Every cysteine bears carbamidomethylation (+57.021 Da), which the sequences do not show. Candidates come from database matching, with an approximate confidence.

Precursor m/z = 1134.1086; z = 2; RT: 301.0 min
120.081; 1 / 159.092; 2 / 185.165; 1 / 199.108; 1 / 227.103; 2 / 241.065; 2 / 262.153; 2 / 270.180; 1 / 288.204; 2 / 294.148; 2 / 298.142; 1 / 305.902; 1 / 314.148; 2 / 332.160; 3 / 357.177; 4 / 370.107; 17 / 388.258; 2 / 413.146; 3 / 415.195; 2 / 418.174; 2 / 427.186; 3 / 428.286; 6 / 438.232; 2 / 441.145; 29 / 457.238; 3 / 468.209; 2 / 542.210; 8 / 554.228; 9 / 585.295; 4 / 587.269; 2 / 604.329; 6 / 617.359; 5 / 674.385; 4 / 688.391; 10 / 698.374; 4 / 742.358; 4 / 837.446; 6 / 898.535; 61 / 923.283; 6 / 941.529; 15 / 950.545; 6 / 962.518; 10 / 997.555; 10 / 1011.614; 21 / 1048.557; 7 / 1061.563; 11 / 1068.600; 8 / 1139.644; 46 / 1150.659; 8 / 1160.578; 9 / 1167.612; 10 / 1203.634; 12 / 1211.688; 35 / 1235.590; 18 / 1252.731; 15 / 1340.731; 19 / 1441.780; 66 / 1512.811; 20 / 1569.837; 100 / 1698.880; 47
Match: VLGADLEGATEAELPLALLESR (99%)
Modifications: none
Molecular formula: C99H167N25O35
Precursor mass error: -1.3 ppm
Share of listed intensity explained: 55%
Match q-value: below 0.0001
From protein: Putative transmembrane protein (BN1205_014290, A0A125YJ25)
Location: 681-702
Protein's organism: Toxoplasma gondii
Order not fixed by the main ion series: V1-G3, A4-L6, A12-E13, P15-L16, L18-E20, S21-R22
Ions assigned: 185.165 = a2 | 262.153 = y2 | 270.180 = b3 | 357.177 = int(LGAD) | 438.232 = b5-H2O | 617.359 = y5 | 688.391 = y6 | 698.374 = b7 | 898.535 = y8 | 1011.614 = y9 | 1211.688 = y11 | 1340.731 = y12 | 1441.780 = y13 | 1512.811 = y14 | 1569.837 = y15 | 1698.880 = y16

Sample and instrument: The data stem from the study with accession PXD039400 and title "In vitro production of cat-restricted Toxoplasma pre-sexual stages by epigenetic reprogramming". The study covers Homo sapiens and Toxoplasma gondii RH. Digestion enzyme: trypsin. Spectra were acquired on Q Exactive HF.